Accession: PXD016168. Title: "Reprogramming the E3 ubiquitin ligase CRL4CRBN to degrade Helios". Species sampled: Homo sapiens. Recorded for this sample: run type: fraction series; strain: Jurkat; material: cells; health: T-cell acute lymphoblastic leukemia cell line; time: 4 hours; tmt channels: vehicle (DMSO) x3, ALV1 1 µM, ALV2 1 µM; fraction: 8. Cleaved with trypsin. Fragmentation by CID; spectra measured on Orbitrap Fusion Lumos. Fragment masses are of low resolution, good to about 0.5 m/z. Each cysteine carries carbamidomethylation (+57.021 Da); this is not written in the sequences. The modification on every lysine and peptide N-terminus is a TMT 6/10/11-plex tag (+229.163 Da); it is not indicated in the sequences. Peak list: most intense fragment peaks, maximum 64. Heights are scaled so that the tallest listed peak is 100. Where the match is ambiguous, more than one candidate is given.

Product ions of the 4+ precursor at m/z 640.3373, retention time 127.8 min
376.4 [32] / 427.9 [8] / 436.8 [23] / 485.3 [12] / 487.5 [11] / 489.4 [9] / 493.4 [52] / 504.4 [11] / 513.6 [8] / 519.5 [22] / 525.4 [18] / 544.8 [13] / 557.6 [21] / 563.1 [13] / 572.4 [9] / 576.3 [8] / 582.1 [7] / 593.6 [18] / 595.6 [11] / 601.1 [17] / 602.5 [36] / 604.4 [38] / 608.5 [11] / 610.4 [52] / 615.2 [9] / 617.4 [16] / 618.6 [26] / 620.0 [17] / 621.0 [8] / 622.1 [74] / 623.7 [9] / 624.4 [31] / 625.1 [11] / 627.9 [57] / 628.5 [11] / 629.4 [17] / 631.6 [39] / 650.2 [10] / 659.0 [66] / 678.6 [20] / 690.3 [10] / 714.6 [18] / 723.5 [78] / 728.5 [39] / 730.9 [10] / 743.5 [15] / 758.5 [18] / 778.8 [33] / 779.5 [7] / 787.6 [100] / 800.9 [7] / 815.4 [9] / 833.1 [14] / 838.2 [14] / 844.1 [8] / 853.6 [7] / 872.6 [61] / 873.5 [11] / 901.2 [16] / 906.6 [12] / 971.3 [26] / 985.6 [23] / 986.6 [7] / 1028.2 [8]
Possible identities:
- LAASGEGGLQELS[Formyl]GHFENQK (probable, 90%)
Calculated monoisotopic mass: 2557.3178 Da | Mass error: +0.9 ppm | Bonds covered: 15 of 19 | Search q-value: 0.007 | Organism: Homo sapiens | Residues the ladder does not order: L1-A3, S13-H15
Labelled peaks:
y1: 376.4
b3: 485.3
y2: 504.4
b10^2+: 557.6
b4: 572.4
y13^3+: 582.1
y8^2+: 602.5
y3: 618.6
b11^2+: 622.1
b5: 629.4
y9^2+: 659.0
b12^2+: 678.6
y10^2+: 723.5
b6: 758.5
y11^2+: 787.6
b7: 815.4
b15^2+: 833.1
y12^2+: 844.1
b8 or y13^2+: 872.6
y14^2+: 901.2
b16^2+: 906.6
b17^2+: 971.3
b9: 985.6
b9 isotope: 986.6
b18^2+: 1028.2